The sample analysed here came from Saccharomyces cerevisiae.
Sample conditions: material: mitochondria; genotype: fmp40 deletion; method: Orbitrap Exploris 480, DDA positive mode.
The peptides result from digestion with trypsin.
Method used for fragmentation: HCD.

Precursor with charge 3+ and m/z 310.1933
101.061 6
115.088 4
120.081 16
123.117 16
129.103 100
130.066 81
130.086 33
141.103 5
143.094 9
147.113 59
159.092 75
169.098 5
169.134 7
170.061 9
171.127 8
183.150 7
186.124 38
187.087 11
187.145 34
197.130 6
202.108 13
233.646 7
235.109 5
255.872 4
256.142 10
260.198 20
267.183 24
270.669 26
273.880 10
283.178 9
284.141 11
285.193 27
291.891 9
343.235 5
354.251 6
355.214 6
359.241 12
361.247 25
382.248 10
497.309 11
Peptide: GKVPWTLK (99%)
Calculated monoisotopic mass: 927.5542 Da
Cleavages seen: 6 of 7
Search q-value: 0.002
From protein: Probable electron transfer flavoprotein-ubiquinone oxidoreductase, mitochondrial (CIR2, Q08822)
Position in protein: 490-497
Precursor neutral mass: 927.558 Da
Marked peaks: y1-H2O+ = 129.10, y1-NH3+ = 130.09, y1+ = 147.11, W immonium = 159.09, b2-NH3+ = 169.10, internal-VP-CO = 169.13, b2+ = 186.12, internal-VP = 197.13, y2+ = 260.20, b3-H2O+ = 267.18, internal-PW = 284.14, b3+ = 285.19, y3-H2O+ = 343.24, a4+ = 354.25, y3+ = 361.25, b4+ = 382.25